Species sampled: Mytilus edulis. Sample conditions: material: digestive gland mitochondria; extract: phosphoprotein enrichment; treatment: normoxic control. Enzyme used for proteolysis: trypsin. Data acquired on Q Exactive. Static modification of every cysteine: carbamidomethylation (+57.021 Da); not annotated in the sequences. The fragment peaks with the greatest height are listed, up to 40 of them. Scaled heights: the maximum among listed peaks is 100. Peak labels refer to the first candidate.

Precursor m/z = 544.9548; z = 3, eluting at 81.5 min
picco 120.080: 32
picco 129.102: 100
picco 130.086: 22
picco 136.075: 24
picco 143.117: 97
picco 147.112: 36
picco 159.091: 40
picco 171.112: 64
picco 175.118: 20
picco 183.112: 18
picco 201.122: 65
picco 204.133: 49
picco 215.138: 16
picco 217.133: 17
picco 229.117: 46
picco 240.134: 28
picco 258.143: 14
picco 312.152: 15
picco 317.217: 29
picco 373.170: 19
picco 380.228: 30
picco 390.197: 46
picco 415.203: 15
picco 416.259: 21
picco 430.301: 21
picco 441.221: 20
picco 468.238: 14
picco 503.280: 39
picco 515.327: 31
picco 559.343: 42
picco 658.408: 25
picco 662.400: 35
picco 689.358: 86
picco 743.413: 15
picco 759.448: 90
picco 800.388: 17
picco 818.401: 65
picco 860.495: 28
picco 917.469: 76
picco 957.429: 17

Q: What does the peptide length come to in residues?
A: Number of residues: 14.

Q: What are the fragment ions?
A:
- y1, 147.112
- y2, 204.133
- y3, 317.217
- y4, 430.301
- y5, 559.343
- y6, 658.408
- b2, 258.143
- y1-H2O, 129.102
- y1-NH3, 130.086
- b2-H2O, 240.134
- b4-H2O, 468.238
- b8-H2O, 957.429

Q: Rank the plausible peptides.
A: EKLDKDDMVELLGK (99%)

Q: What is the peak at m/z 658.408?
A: The ion at m/z 658.408 is y6, corresponding to the last 6 residues (VELLGK), charge 1+.

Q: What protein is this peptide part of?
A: AFG3 (MEDL_41289, A0A8S3TCP5), residues 52 to 65.